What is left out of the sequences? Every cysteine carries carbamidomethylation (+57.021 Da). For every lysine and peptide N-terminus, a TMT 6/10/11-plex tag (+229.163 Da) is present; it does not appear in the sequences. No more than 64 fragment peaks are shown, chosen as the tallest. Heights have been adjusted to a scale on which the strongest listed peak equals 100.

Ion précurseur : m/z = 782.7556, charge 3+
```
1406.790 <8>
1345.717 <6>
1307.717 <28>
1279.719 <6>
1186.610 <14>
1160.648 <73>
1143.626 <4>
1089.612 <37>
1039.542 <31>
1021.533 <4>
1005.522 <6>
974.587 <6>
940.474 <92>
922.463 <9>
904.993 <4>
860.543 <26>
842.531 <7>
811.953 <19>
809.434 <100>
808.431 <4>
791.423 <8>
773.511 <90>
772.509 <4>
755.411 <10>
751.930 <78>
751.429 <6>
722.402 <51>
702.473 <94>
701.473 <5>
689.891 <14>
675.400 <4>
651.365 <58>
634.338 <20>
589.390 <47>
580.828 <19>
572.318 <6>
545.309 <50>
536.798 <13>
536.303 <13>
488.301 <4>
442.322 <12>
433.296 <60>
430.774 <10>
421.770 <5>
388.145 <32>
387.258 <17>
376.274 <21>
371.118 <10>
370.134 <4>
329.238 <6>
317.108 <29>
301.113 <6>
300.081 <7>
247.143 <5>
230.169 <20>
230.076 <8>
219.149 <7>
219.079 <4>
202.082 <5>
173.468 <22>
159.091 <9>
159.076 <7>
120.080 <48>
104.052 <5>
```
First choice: VLFIASNDAFVMSAW[Dioxidation]GK (fairly confident)
PTMs: dioxidation on W15
Elemental formula: C103[13C]8H170N22[15N]2O29S
Monoisotopic mass: 2345.2495 Da
Intensity explained: 76%
Cleavages seen: 16 of 16
Protein's organism: Chaetomium thermophilum
Observed mass: 2345.245 Da
Identified fragments: 104.052 -> imm(M); 120.080 -> imm(F); 159.076 -> internal-AS; 159.091 -> imm(W); 202.082 -> internal-SN; 219.079 -> internal-MS; 219.149 -> internal-FV-CO; 230.076 -> internal-ND; 230.169 -> whole tag; 247.143 -> internal-FV; 301.113 -> internal-NDA; 317.108 -> internal-SND; 329.238 -> b1; 376.274 -> y1; 388.145 -> internal-ASND; 433.296 -> y2; 442.322 -> b2; 589.390 -> b3; 634.338 -> y3-NH3; 651.365 -> y3; 702.473 -> b4; 722.402 -> y4; 773.511 -> b5; 791.423 -> y5-H2O; 809.434 -> y5; 842.531 -> b6-H2O; 860.543 -> b6; 922.463 -> y6-H2O; 940.474 -> y6; 974.587 -> b7; 1021.533 -> y7-H2O; 1039.542 -> y7; 1089.612 -> b8; 1143.626 -> b9-NH3; 1160.648 -> b9; 1186.610 -> y8; 1279.719 -> a10; 1307.717 -> b10; 1406.790 -> b11

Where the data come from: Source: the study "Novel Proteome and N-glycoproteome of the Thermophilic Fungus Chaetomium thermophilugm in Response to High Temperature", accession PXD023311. Organism: Thermochaetoides thermophila. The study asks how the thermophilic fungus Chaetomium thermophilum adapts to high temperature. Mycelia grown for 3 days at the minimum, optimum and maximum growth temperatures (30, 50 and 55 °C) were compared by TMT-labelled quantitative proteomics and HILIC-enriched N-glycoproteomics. Sample conditions: strain: CGMCC 3.17990; material: mycelium; medium: CCM medium; time: 3 days growth; temperature: 30, 50 and 55 °C mixed in one TMT set; fraction: 12. Proteins were subjected to digestion with trypsin. MS instrument: Q Exactive Plus | fragmentation: HCD.